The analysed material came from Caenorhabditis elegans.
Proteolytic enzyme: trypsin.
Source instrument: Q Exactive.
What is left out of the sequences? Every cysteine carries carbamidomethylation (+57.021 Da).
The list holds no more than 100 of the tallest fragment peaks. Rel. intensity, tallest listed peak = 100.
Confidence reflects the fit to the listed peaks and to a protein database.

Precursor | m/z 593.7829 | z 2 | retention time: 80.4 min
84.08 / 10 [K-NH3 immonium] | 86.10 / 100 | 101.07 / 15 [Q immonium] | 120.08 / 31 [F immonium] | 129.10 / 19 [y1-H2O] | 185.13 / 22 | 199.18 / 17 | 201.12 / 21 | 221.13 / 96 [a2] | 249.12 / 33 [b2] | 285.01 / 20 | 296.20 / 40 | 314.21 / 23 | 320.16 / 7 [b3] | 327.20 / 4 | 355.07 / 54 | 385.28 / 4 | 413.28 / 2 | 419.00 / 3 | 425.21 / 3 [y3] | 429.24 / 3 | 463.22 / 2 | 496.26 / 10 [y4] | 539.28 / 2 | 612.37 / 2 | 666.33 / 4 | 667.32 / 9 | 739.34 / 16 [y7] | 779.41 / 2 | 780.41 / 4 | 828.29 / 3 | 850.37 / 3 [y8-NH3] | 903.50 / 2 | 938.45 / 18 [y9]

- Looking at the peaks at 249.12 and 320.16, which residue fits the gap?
  The difference is 71.04, which corresponds to alanine (A), residue mass 71.04.

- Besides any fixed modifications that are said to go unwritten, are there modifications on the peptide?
  The answer is no.

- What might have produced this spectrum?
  {"TFAQGADAMFK": "99%"}

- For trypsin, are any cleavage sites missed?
  The peptide contains none.

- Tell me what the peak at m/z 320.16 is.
  m/z 320.16, ion b3, the first 3 residues (TFA), charge 1+.

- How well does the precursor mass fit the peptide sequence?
  The theoretical value, m/z 593.7817, yields a relative error of +2.0 ppm.